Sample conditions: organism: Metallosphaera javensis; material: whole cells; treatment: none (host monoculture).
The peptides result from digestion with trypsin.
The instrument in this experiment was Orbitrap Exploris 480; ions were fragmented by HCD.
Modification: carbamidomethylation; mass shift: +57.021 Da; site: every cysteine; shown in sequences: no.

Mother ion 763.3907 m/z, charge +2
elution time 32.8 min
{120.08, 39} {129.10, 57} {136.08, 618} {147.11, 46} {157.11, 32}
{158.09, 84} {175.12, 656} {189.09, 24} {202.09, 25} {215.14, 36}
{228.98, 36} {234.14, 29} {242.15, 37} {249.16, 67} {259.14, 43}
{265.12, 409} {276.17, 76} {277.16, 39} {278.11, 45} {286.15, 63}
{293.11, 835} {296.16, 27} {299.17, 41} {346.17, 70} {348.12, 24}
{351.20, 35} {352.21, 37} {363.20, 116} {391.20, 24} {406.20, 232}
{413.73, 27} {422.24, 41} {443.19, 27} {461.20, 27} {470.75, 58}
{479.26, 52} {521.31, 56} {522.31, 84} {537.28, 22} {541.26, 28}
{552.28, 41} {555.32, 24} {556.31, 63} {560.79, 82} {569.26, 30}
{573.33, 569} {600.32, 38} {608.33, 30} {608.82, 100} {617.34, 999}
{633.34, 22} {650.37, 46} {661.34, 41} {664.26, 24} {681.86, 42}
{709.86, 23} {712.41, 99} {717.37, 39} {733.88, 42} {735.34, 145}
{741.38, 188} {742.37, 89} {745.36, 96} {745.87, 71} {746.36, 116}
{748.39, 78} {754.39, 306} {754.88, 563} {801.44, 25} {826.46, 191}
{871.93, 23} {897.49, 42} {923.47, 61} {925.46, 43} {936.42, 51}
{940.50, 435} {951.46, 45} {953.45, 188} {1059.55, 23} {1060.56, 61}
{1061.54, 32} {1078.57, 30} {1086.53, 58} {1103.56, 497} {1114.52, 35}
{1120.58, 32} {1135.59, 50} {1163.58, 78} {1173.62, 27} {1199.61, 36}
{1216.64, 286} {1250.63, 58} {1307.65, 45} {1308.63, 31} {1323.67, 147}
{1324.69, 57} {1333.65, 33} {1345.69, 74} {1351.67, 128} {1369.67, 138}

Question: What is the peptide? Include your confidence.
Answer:
#1 YELYNNRPISTR (very strong, 99%)

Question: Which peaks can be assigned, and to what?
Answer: 617.34 [y10 2+], 293.11 [b2], 175.12 [y1], 136.08 [imm Y], 573.33 [y5], 754.88 [parent-NH3 2+], 1103.56 [y9-NH3], 940.50 [y8-NH3], 265.12 [a2], 754.39 [parent-H2O 2+], 1216.64 [y10-NH3], 406.20 [b3], 826.46 [y7-NH3], 953.45 [b7], 1323.67 [a11], 1351.67 [b11], 363.20 [y3], 608.82 [y10-NH3 2+], 712.41 [y6-NH3], 158.09 [y1-NH3], 560.79 [y9 2+], 1163.58 [b9], 276.17 [y2], 1345.69 [y11-NH3], 346.17 [y3-NH3], 249.16 [internal-LY-CO], 556.31 [y5-NH3], 470.75 [y8-NH3 2+], 479.26 [y8 2+], 936.42 [b7-NH3], 1135.59 [a9], 278.11 [internal-YN], 259.14 [y2-NH3], 925.46 [a7], 681.86 [y11 2+], 422.24 [y7 2+], 552.28 [y9-NH3 2+], 277.16 [internal-LY], 1333.65 [b11-H2O], 1120.58 [y9], 157.11 [y1-H2O], 569.26 [b4], 541.26 [a4], 413.73 [y7-NH3 2+], 555.32 [y5-H2O], 391.20 [internal-LYN], 189.09 [internal-ST]